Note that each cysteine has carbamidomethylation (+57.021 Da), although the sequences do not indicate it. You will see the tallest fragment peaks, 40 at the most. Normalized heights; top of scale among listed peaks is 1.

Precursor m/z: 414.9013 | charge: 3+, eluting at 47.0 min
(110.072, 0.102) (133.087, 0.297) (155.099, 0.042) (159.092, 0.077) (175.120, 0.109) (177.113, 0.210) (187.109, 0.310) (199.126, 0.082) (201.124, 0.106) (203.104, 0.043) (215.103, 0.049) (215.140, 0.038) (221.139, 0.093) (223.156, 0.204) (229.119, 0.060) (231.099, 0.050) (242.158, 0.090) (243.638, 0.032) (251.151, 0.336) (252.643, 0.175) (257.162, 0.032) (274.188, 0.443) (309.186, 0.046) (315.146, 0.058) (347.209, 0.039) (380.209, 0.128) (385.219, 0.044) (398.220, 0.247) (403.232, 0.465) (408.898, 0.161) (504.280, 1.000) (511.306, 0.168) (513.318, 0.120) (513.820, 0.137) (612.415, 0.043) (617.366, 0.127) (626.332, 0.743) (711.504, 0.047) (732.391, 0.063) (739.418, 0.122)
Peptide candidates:
1. HIFIDITEVR [very high]
Chemical formula: C57H91N15O16
Monoisotopic mass: 1241.6768 Da
Precursor error: +4.2 ppm
Backbone bonds with an ion: 8 of 9
Species: Homo sapiens
Neutral mass: 1241.682 Da
Residues whose order the peaks leave open: H1-I2
Ions assigned: 504.280 y4 | 626.332 b5 | 403.232 y3 | 274.188 y2 | 251.151 b2 | 398.220 b3 | 223.156 a2 | 252.643 y4(2+) | 511.306 b4 | 408.898 parent-H2O(3+) | 380.209 b3-H2O | 617.366 y5 | 739.418 b6 | 175.120 y1 | 201.124 ID-CO internal | 110.072 immonium H | 732.391 y6 | 229.119 ID internal | 231.099 TE internal | 309.186 y5(2+) | 385.219 y3-H2O | 203.104 TE-CO internal | 215.140 IT internal | 243.638 y4-H2O(2+) | 257.162 y2-NH3

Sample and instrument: Sampled organism(s): Homo sapiens. Protease for the digest: trypsin. Fragmentation type: HCD.